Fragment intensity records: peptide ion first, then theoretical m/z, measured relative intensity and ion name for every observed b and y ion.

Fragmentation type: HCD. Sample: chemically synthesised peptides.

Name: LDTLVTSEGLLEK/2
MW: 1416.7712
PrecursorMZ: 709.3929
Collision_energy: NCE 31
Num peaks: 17
147.113 50 y1
229.118 290 b2
276.155 60 y2
330.166 519 b3
389.239 140 y3
443.250 110 b4
502.324 30 y4
542.318 50 b5
559.345 150 y5
643.366 10 b6
688.388 110 y6
775.420 290 y7
876.467 999 y8
975.536 689 y9
1088.620 150 y10
1189.667 100 y11
1304.694 50 y12

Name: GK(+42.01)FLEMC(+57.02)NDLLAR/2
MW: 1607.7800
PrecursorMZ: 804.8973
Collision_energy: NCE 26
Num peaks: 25
175.119 100 y1
228.134 849 b2
246.156 200 y2
359.240 140 y3
375.203 769 b3
472.324 100 y4
488.287 160 b4
496.736 20 y8 2+
561.258 20 y9 2+
587.351 60 y5
617.329 140 b5
617.800 40 y10 2+
691.334 170 y11 2+
701.394 150 y6
748.370 60 b6
776.387 30 y12 2+
861.425 529 y7
908.400 30 b7
992.465 889 y8
1121.508 999 y9
1137.470 20 b9
1234.592 719 y10
1250.554 30 b10
1363.638 40 b11
1381.660 649 y11

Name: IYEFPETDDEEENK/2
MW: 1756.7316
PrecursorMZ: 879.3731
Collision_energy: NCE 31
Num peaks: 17
147.113 20 y1
261.156 90 y2
277.155 769 b2
390.198 40 y3
406.197 539 b3
519.241 90 y4
553.266 40 b4
603.244 340 y10 2+
648.284 130 y5
676.778 140 y11 2+
763.310 110 y6
878.337 80 y7
979.385 200 y8
1108.428 120 y9
1205.480 999 y10
1352.549 200 y11
1481.591 100 y12

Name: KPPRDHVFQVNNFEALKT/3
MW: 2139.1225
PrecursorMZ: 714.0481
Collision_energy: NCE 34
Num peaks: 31
120.066 125 y1
226.155 250 b2
248.160 999 y2
361.245 125 y3
366.201 167 b6 2+
415.735 375 b7 2+
432.282 125 y4
479.309 42 b4
489.269 583 b8 2+
553.299 666 b9 2+
561.324 125 y5
594.336 291 b5
602.833 208 b10 2+
659.854 291 b11 2+
716.876 708 b12 2+
731.395 333 b6
790.410 375 b13 2+
822.436 83 y7
830.463 291 b7
854.931 500 b14 2+
890.450 541 b15 2+
936.479 208 y8
946.992 250 b16 2+
957.995 125 y16 2+
977.532 291 b8
1006.521 167 y17 2+
1035.547 167 y9
1105.590 83 b9
1163.605 83 y10
1204.659 83 b10
1310.674 125 y11

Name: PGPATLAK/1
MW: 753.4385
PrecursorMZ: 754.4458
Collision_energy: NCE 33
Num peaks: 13
147.113 69 y1
155.081 230 b2
218.150 126 y2
252.134 471 b3
323.171 999 b4
331.234 126 y3
424.219 459 b5
432.282 402 y4
503.319 23 y5
537.303 517 b6
600.372 700 y6
608.340 574 b7
657.393 390 y7

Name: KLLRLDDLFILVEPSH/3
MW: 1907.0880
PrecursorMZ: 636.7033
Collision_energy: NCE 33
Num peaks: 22
156.077 360 y1
243.109 120 y2
284.640 10 y5 2+
340.162 999 y3
370.245 20 b6 2+
397.724 10 y7 2+
427.758 160 b7 2+
469.204 180 y4
484.300 210 b8 2+
511.371 20 b4
557.835 400 b9 2+
568.273 300 y5
614.377 200 b10 2+
670.919 50 b11 2+
681.357 290 y6
739.482 20 b6
794.441 90 y7
854.509 90 b7
941.509 20 y8
967.594 130 b8
1114.662 190 b9
1227.746 50 b10